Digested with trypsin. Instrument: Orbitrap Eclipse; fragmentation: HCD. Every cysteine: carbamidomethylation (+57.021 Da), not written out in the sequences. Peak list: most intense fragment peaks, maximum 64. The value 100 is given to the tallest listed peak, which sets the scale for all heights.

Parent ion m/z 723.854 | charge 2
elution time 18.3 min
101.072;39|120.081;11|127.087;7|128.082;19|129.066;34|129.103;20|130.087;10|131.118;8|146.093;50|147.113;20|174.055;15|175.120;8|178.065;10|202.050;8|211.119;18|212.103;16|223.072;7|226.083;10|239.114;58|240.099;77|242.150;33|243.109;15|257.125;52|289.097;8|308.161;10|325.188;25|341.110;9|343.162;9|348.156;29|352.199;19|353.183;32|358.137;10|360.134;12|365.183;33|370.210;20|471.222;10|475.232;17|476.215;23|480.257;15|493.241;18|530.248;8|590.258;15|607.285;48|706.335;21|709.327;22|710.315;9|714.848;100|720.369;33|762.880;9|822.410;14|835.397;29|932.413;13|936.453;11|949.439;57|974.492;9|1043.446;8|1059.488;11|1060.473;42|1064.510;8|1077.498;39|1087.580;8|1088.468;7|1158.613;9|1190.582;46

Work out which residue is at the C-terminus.
Lysine (K)

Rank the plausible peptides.
QQIQNDLNQW[Dioxidation]K, probability 90%

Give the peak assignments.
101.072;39 [a1]|120.081;11 [?]|127.087;7 [?]|128.082;19 [?]|129.066;34 [?]|129.103;20 [y1-H2O]|130.087;10 [y1-NH3]|131.118;8 [?]|146.093;50 [?]|147.113;20 [y1]|174.055;15 [?]|175.120;8 [?]|178.065;10 [?]|202.050;8 [?]|211.119;18 [?]|212.103;16 [?]|223.072;7 [?]|226.083;10 [?]|239.114;58 [b2-H2O]|240.099;77 [b2-NH3]|242.150;33 [int. QI]|243.109;15 [int. QN]|257.125;52 [b2]|289.097;8 [?]|308.161;10 [?]|325.188;25 [?]|341.110;9 [?]|343.162;9 [int. NDL]|348.156;29 [y2-NH3]|352.199;19 [b3-H2O]|353.183;32 [b3-NH3]|358.137;10 [int. QND]|360.134;12 [?]|365.183;33 [y2]|370.210;20 [b3]|471.222;10 [int. IQND]|475.232;17 [y3-H2O]|476.215;23 [y3-NH3]|480.257;15 [b4-H2O]|493.241;18 [y3]|530.248;8 [y8-H2O^2]|590.258;15 [y4-NH3]|607.285;48 [y4]|706.335;21 [?]|709.327;22 [b6-H2O]|710.315;9 [b6-NH3]|714.848;100 [p-H2O^2]|720.369;33 [y5]|762.880;9 [?]|822.410;14 [b7-H2O]|835.397;29 [y6]|932.413;13 [y7-NH3]|936.453;11 [b8-H2O]|949.439;57 [y7]|974.492;9 [?]|1043.446;8 [?]|1059.488;11 [y8-H2O]|1060.473;42 [y8-NH3]|1064.510;8 [b9-H2O]|1077.498;39 [y8]|1087.580;8 [?]|1088.468;7 [?]|1158.613;9 [?]|1190.582;46 [y9]

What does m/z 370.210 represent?
The ion b3 gives the peak at m/z 370.210; it corresponds to the first 3 residues (QQI), charge 1+.

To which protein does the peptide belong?
Desmoplakin (DSP, P15924), residues 1858 to 1868.

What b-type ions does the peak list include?
b2 and b3.

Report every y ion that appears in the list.
y1, y2, y3, y4, y5, y6, y7, y8 and y9.